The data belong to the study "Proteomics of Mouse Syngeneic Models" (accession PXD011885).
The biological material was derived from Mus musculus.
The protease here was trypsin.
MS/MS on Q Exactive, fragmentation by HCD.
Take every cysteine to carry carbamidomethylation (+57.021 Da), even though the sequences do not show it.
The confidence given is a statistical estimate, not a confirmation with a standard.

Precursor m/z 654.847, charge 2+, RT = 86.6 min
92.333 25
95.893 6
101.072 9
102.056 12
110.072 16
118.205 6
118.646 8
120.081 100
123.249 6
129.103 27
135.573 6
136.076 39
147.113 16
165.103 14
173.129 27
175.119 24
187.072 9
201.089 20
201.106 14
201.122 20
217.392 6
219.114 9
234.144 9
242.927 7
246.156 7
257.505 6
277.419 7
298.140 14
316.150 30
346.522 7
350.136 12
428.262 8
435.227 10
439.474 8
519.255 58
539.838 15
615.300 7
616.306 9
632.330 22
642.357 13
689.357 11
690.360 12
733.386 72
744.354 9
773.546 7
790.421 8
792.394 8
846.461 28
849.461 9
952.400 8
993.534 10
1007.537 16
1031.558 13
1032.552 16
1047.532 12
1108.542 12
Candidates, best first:
* LSDFLTLGGGNSK - 0.99
Mods: none; Elemental formula: C57H93N15O20; Backbone bonds with an ion: 8 of 12; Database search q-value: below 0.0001; Precursor neutral mass: 1307.679 Da; Residues whose order the peaks leave open: L1-S2, G8-N11
Annotated peaks: immonium F 120.081; y8 733.386; y6 519.255; b3 316.150; y9 846.461; y1-H2O 129.103; a2 173.129; y7 632.330; b2 201.122; y1 147.113; b3-H2O 298.140; y11 1108.542; y10 993.534; y2 234.144; b7 790.421; y7-NH3 615.300